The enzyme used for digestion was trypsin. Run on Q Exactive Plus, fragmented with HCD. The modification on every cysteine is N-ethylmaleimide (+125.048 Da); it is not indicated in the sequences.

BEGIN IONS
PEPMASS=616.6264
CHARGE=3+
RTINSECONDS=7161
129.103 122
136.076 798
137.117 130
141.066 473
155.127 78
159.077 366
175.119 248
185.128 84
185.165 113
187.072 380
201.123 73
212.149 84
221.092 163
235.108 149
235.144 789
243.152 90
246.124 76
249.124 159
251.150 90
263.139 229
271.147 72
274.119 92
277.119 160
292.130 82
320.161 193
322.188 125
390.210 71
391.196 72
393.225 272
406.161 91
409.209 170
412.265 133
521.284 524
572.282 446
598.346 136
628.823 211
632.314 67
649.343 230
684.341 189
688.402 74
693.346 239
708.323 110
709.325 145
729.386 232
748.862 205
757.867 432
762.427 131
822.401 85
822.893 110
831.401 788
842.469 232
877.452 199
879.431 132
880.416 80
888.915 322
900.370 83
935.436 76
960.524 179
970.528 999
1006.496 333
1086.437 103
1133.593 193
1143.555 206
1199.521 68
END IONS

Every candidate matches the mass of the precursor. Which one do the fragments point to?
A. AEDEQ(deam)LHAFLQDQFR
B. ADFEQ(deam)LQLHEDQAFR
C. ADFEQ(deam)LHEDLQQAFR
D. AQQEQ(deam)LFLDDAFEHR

Answer: C
Series b and y, matched ions: 3 for A, 12 for B, 18 for C and 2 for D.

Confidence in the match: 0.99
Annotation: a(2) (159.077); y(1) (175.119); b(2) (187.072); int(FE-CO) (249.124); int(LH) (251.150); int(FE) (277.119); y(2) (322.188); y(3) (393.225); int(FEQ(deam)) (406.161); y(4) (521.284); y(9)^2 (572.282); y(10)^2 (628.823); y(5)-NH3 (632.314); y(5) (649.343); y(11)-H2O^2 (684.341); y(11)^2 (693.346); y(12)-H2O^2 (748.862); y(12)^2 (757.867); y(6) (762.427); y(13)-H2O^2 (822.401); y(13)-NH3^2 (822.893); y(13)^2 (831.401); y(7) (877.452); y(14)^2 (888.915); y(8) (1006.496); b(9) (1086.437); y(9) (1143.555); b(10) (1199.521)